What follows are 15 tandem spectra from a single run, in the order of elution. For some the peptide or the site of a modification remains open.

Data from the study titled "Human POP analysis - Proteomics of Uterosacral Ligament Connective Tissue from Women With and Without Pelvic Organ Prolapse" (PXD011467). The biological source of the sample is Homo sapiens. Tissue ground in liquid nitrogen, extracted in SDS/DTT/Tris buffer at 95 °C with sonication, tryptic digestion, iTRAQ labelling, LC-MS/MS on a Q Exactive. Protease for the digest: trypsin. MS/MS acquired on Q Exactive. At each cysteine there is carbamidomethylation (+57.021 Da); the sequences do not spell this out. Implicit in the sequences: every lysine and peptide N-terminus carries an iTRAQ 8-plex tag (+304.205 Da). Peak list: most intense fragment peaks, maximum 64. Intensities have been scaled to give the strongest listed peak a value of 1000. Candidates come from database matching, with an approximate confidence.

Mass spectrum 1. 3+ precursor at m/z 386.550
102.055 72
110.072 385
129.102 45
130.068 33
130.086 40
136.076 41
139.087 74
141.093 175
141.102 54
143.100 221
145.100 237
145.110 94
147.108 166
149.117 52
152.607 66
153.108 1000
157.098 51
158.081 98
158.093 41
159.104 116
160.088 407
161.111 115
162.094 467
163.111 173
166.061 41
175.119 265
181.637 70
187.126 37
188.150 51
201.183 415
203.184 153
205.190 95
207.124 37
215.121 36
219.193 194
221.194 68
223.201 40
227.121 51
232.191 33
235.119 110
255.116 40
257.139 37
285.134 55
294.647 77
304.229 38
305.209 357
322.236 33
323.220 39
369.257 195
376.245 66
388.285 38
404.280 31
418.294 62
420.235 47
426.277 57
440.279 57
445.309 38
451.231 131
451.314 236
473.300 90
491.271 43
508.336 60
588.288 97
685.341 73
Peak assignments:
102.06  Imm-E
110.07  Imm-H
158.09  y1-NH3
175.12  y1
294.65  y4^2+
445.31  a2
451.23  y3
473.30  b2
588.29  y4
685.34  y5
ID: PAPHFER
Confidence in the match: 55%

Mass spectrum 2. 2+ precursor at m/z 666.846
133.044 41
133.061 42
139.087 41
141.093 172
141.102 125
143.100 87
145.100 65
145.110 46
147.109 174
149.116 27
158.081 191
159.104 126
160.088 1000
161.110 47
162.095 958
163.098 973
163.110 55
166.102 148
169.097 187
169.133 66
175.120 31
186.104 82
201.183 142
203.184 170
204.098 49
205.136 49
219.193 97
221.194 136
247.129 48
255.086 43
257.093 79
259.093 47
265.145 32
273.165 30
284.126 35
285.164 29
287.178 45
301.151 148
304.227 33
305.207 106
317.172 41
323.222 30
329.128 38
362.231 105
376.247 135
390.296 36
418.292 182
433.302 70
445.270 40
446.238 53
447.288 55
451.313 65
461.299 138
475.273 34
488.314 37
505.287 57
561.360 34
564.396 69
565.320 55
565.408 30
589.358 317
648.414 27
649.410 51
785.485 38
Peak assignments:
133.04  Imm-C(cam)
133.06  y1
204.10  y2
284.13  y3-NH3
301.15  y3
362.23  b1
433.30  a2
461.30  b2
561.36  a3
589.36  b3
785.49  b5
ID: GVQPVSCPAN
Confidence in the match: 70%

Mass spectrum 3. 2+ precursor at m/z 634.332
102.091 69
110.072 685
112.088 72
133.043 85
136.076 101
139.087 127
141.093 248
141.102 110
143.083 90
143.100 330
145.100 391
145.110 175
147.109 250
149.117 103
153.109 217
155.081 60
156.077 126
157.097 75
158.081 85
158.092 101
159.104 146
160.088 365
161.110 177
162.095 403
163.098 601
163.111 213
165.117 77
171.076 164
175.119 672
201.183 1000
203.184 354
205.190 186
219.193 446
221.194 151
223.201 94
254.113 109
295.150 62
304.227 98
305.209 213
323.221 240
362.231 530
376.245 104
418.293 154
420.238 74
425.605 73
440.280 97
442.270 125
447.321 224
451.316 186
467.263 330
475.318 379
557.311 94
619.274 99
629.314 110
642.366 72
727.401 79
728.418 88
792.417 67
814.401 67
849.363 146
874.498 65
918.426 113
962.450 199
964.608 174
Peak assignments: no assignments
ID: no confident match

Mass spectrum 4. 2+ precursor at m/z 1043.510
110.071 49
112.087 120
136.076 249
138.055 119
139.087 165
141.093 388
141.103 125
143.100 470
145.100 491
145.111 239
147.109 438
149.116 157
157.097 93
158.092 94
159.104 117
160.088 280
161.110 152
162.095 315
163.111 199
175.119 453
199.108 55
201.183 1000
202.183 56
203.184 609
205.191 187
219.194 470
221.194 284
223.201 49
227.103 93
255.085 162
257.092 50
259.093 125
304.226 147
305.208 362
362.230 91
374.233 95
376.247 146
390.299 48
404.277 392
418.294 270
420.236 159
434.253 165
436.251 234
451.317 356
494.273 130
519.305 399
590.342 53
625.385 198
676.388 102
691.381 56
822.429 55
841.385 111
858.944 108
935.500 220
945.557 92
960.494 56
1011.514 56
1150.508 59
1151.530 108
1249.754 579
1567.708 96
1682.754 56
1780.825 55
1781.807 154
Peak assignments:
112.09  Imm-R-NH3
136.08  Imm-Y
158.09  y1-NH3
175.12  y1
404.28  b1
494.27  y4
519.31  b2
590.34  b3
691.38  b4
935.50  y8
1151.53  b8
1567.71  y14
1682.75  y15
ID: VDATEESDLAQQ(+0.98)YGVR
Confidence in the match: 45%
Alternatives: VDATEESDLAQ(+0.98)QYGVR, 30%

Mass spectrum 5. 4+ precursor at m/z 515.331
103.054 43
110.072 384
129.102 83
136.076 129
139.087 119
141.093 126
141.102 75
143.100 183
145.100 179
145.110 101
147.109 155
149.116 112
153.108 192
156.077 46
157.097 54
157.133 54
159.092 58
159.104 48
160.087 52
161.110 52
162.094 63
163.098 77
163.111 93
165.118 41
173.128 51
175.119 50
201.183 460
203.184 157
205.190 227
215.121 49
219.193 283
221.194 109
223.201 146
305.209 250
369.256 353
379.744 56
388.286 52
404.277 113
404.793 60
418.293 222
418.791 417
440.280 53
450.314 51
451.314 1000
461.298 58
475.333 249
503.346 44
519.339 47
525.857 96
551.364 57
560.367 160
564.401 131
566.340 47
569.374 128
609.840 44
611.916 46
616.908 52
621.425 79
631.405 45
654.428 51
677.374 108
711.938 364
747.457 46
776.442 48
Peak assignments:
305.21  whole tag
369.26  b1^2+
418.79  b2^2+
451.31  y1
475.33  b3^2+
525.86  b4^2+
560.37  b5-H2O^2+
564.40  y2
569.37  b5^2+
616.91  b6-H2O^2+
654.43  b7^2+
711.94  b8^2+
747.46  b9^2+
ID: KVLTSLGDAIK as its M+1 isotope
Confidence in the match: 99%
PTMs: only the fixed ones | Explained intensity: 38% | Order not shown by the fragments: L6-G7

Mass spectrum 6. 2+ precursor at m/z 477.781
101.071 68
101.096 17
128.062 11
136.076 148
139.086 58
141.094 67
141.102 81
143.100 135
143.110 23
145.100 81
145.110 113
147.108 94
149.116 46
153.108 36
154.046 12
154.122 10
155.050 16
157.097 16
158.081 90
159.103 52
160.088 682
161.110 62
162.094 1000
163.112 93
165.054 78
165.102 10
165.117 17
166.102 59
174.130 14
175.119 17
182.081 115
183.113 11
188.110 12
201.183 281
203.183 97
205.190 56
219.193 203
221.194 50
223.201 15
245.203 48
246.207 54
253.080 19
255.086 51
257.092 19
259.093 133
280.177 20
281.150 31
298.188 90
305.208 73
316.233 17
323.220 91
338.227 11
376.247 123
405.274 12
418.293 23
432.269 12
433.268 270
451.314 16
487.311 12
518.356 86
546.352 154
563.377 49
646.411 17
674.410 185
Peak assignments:
136.08  Imm-Y
182.08  y1
281.15  y2
305.21  whole tag
376.25  b1
405.27  a2
433.27  b2
518.36  a3
546.35  b3
646.41  a5
674.41  b5
ID: AGLGAVY
Confidence in the match: 95%
PTMs: only the fixed ones | Explained intensity: 21% | Order not shown by the fragments: G4-A5

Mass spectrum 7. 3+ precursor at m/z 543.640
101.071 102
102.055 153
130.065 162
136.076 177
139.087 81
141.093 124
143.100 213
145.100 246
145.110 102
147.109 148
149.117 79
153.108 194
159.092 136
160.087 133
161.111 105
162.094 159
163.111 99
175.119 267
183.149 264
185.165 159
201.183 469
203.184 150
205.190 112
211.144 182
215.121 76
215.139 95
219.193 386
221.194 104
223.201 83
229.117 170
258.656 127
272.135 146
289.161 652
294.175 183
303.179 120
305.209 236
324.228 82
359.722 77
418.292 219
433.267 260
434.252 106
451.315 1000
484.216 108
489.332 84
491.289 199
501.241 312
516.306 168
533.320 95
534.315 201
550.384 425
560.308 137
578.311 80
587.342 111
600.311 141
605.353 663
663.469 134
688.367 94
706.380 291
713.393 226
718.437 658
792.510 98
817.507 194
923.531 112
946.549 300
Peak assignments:
101.07  Imm-Q
159.09  Imm-W
175.12  y1
272.14  y2-NH3
289.16  y2
324.23  int(PLL)
484.22  y4-NH3
491.29  b1
501.24  y4
560.31  b2-H2O
600.31  y5
688.37  b3-H2O
706.38  b3
713.39  y6
923.53  y8
ID: WSQPLLVPDNR
Confidence in the match: 99%
PTMs: only the fixed ones | Explained intensity: 23% | Order not shown by the fragments: S2-Q3, P4-L5, P8-D9

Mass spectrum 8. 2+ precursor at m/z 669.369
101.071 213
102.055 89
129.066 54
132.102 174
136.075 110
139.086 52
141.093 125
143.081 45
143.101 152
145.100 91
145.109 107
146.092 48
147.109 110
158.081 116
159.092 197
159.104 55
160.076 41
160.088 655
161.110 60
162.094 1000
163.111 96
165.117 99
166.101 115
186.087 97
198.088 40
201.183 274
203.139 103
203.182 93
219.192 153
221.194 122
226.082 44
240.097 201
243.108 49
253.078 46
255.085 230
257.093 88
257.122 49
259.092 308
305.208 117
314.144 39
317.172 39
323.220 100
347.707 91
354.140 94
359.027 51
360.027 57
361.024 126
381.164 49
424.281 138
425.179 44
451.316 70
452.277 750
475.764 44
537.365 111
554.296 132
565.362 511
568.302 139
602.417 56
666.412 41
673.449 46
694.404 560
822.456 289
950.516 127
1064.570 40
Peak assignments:
101.07  Imm-Q
102.06  Imm-E
132.10  y1
203.14  y2
257.12  int(NAA)
305.21  whole tag
314.14  int(QNA)
424.28  a1
452.28  b1
537.37  a2
565.36  b2
666.41  a3
694.40  b3
822.46  b4
950.52  b5
1064.57  b6
ID: FLEQQNAAL
Confidence in the match: 99%
PTMs: only the fixed ones | Explained intensity: 35% | Order not shown by the fragments: none

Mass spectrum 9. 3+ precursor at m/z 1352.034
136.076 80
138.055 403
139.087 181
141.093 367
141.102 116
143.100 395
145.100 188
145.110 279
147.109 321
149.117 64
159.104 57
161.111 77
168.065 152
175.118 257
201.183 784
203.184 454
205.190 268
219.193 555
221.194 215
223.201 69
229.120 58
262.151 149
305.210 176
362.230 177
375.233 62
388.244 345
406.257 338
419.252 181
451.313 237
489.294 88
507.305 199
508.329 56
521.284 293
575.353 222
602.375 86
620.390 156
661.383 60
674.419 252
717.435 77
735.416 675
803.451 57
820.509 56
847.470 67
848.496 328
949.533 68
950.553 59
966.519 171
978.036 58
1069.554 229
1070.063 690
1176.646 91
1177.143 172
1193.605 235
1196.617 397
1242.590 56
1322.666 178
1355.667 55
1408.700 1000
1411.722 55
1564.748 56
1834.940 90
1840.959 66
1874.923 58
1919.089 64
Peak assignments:
136.08  Imm-Y
175.12  y1
262.15  y2
305.21  whole tag
375.23  y3
406.26  b1
489.29  b2-H2O
507.31  b2
575.35  y5
602.38  b3-H2O
620.39  b3
674.42  y6
735.42  b4
803.45  y7
820.51  a5
848.50  b5
949.53  b6
966.52  y8
1193.61  b8
1196.62  y10
1322.67  b9
1408.70  y12
1564.75  b11
ID: TTIDLTEDENQYSIGNLKPDTEYEVSLISR as its M+2 isotope
Confidence in the match: 95%
PTMs: only the fixed ones | Explained intensity: 39% | Order not shown by the fragments: E7-D8, N10-Q11, Y12-K18, P19-D20, T21-E22, S26-L27

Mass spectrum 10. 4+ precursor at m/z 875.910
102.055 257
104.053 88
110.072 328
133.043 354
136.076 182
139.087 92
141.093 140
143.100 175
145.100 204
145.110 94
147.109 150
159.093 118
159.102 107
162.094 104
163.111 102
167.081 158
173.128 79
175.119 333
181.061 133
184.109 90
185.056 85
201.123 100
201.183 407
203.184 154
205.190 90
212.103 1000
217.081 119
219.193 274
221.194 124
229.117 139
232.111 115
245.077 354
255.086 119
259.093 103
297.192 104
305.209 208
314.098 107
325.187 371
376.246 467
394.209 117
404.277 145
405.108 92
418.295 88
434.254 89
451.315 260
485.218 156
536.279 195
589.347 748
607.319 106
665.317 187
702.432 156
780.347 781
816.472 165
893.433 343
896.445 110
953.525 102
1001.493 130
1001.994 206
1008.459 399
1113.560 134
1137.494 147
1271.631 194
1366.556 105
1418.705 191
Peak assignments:
102.06  Imm-E
110.07  Imm-H
133.04  Imm-C(cam)
175.12  y1
305.21  whole tag
325.19  int(LPN)
376.25  b1
405.11  int(CED)
485.22  int(PNIC)
536.28  b2
589.35  y5
665.32  b3
702.43  y6
780.35  b4
816.47  y7
893.43  b5
953.53  y8
1001.49  y17^2+
1001.99  y17^2+ isotope
1008.46  b6
1113.56  y9
1137.49  b7
1271.63  y11
1366.56  b9-H2O
1418.71  y12
ID: ACEDIDECSLPNICVFGTCHNLPGLFR as its M+2 isotope
Confidence in the match: 95%
PTMs: only the fixed ones | Explained intensity: 52% | Order not shown by the fragments: C8-L10, P11-V15, G17-T18, P23-F26

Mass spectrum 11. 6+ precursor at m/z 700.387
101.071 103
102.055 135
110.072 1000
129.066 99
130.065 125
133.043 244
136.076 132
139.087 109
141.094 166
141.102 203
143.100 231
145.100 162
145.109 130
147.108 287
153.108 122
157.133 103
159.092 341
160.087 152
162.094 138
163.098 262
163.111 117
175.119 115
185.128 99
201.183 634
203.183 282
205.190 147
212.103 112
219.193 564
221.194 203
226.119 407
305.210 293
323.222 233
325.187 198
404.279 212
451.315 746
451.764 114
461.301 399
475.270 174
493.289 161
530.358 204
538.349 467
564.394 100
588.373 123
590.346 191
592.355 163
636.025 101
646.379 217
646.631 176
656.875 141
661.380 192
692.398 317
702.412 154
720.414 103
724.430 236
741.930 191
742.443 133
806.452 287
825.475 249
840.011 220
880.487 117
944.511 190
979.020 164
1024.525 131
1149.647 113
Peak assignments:
101.07  Imm-Q
102.06  Imm-E
110.07  Imm-H
133.04  Imm-C(cam)
159.09  Imm-W
305.21  whole tag
325.19  int(PQV)
451.32  y1
493.29  b2
538.35  y2
592.36  b3
656.88  b10^2+
692.40  b11^2+
702.41  b4-H2O
720.41  b4
724.43  y3
741.93  b12^2+
806.45  b13^2+
825.48  y4
840.01  y9^2+
944.51  b15^2+
1024.53  b16^2+
1149.65  y7
ID: TSVQTVVVGHAVEFECLALGDPKPQVTWSK as its M+2 isotope
Confidence in the match: 99%
PTMs: only the fixed ones | Explained intensity: 44% | Order not shown by the fragments: T1-S2, T5-H10, F14-E15, L17-D21, P22-K23, P24-V26

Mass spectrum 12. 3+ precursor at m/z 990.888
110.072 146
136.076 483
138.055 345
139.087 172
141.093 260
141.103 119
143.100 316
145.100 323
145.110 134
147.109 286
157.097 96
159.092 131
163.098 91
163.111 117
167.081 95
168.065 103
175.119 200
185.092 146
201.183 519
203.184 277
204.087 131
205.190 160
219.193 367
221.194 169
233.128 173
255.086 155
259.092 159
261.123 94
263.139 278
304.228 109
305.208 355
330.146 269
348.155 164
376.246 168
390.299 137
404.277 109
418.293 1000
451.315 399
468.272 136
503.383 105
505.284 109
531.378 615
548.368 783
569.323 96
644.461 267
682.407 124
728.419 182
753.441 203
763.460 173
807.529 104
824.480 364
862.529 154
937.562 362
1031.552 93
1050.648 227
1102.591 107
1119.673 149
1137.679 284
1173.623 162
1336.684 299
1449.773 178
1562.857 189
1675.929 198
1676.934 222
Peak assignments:
136.08  Imm-Y
330.15  int(SPY-H2O)
348.16  int(SPY)
451.32  y1
468.27  b1
548.37  y2
569.32  b2
682.41  b3
753.44  b4
763.46  y4
824.48  b5
862.53  y5
937.56  b6
1050.65  b7
1119.67  b8-H2O
1137.68  b8
ID: YTIAALLSPYSYSTTAVVTNPK as its M+2 isotope
Confidence in the match: 99%
PTMs: only the fixed ones | Explained intensity: 30% | Order not shown by the fragments: P9-V17, T19-N20

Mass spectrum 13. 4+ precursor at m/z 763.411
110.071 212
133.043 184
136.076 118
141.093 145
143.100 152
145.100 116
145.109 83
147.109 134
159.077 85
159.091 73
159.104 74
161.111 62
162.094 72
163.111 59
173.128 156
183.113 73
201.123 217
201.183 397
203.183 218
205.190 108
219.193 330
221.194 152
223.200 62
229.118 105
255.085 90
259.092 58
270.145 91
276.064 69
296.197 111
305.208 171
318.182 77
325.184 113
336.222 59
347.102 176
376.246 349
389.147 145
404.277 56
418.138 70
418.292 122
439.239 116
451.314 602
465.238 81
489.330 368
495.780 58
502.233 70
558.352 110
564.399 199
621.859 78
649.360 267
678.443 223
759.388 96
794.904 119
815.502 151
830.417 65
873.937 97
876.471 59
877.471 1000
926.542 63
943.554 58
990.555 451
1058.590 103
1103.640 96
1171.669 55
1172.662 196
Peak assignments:
110.07  Imm-H
133.04  Imm-C(cam)
159.08  int(SA)
173.13  int(LS-CO)
183.11  int(LS-H2O)
201.12  int(LS)
229.12  int(LD)
276.06  int(CD)
347.10  int(ACD)
376.25  b1
389.15  int(CLD)
418.14  int(AACD)
451.31  y1
489.33  b2
502.23  int(LCLD)
564.40  y2
621.86  y8^2+
649.36  b3
678.44  y3
759.39  y10^2+
794.90  y11^2+
815.50  y4
830.42  y12^2+
873.94  y13^2+
877.47  b5
926.54  y5-NH3
943.55  y5
990.56  b6
1058.59  y6
1103.64  b7
1171.67  y7
1172.66  b8-H2O
ID: ALCLDLLSLSAACDALDQHNLK as its M+1 isotope
Confidence in the match: 99%
PTMs: only the fixed ones | Explained intensity: 62% | Order not shown by the fragments: L4-D5, S8-L9, C13-D14

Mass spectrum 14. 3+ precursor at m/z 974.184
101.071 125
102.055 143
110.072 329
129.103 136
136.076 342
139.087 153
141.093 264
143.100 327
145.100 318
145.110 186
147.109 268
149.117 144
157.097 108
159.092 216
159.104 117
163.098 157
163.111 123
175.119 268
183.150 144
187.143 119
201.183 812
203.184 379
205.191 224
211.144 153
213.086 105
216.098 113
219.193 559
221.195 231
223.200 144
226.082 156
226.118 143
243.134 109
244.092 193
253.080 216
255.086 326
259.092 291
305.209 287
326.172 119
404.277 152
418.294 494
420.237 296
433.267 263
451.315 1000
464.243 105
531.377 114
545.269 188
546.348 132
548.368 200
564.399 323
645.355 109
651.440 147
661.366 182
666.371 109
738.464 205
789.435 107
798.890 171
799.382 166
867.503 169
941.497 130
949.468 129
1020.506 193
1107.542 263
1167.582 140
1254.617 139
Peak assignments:
101.07  Imm-Q
102.06  Imm-E
305.21  whole tag
433.27  b1
451.32  y1
546.35  b2
564.40  y2
651.44  y3
738.46  y4
789.44  b4
867.50  y5
949.47  b5
1107.54  b7
1254.62  b8
ID: QLDQCSAFVNEIETIESSLK as its M+1 isotope
Confidence in the match: 95%
PTMs: only the fixed ones | Explained intensity: 24% | Order not shown by the fragments: D3-Q4, S6-A7, V9-I15

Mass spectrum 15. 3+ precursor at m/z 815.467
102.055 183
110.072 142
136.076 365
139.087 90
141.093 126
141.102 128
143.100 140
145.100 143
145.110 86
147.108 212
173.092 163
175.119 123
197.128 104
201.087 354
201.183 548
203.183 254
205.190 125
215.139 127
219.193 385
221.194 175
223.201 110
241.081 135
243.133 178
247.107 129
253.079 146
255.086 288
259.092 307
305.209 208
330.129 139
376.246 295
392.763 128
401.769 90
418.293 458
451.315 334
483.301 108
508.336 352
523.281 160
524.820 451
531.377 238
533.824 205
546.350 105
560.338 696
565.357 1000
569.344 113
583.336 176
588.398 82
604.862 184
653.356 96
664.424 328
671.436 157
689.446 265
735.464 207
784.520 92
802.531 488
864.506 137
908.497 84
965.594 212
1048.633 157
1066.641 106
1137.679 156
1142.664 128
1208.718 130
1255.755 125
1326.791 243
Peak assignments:
102.06  Imm-E
136.08  Imm-Y
305.21  whole tag
330.13  int(AEE)
418.29  b1
451.32  y1
508.34  y2
531.38  b2
565.36  y3
588.40  b3
664.42  y4
671.44  b4-H2O
689.45  b4
735.46  y5
784.52  b5-H2O
802.53  b5
864.51  y6
965.59  b6
1048.63  b7-H2O
1066.64  b7
1137.68  b8
1208.72  b9
ID: LLGTIYTAAEEIEAVGGK as its M+1 isotope
Confidence in the match: 99%
PTMs: only the fixed ones | Explained intensity: 42% | Order not shown by the fragments: E10-I12